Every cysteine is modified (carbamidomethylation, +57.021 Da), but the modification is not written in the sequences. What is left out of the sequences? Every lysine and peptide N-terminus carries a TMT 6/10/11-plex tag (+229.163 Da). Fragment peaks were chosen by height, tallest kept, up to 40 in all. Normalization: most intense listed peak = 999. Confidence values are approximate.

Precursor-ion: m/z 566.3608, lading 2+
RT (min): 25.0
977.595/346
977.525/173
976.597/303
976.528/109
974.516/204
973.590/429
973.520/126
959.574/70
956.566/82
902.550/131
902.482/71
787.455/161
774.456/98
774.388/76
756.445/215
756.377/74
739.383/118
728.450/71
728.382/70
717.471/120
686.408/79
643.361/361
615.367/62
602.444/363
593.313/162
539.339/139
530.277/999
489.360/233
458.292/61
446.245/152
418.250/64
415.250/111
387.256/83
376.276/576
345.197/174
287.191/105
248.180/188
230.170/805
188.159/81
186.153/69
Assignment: GGADLLK
Match probability: 98%
Chemical formula: C45[13C]8H92N10[15N]2O14
Error: +0.5 ppm
Matched intensity: 52%
Source protein: Upstream binding protein 1 (Predicted), isoform CRA_b (Ubp1_predicted, A6I3M8)
Location: 77-83
Organism: Rattus norvegicus
Measured neutral mass: 1130.707 Da
Matched peaks: y1 at 376.276, y2 at 489.360, y3 at 602.444, y4 at 717.471, b1 at 287.191, b3 at 415.250, b4 at 530.277, b5 at 643.361, b6 at 756.445, a3 at 387.256, a5 at 615.367, a6 at 728.450, cleaved tag at 230.170

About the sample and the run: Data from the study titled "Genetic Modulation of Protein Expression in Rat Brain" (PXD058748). The sample was taken from Rattus norvegicus. Recorded for this sample: material: whole brain. Protein digestion was performed with trypsin. Fragment spectra were generated by HCD and measured on Orbitrap Fusion.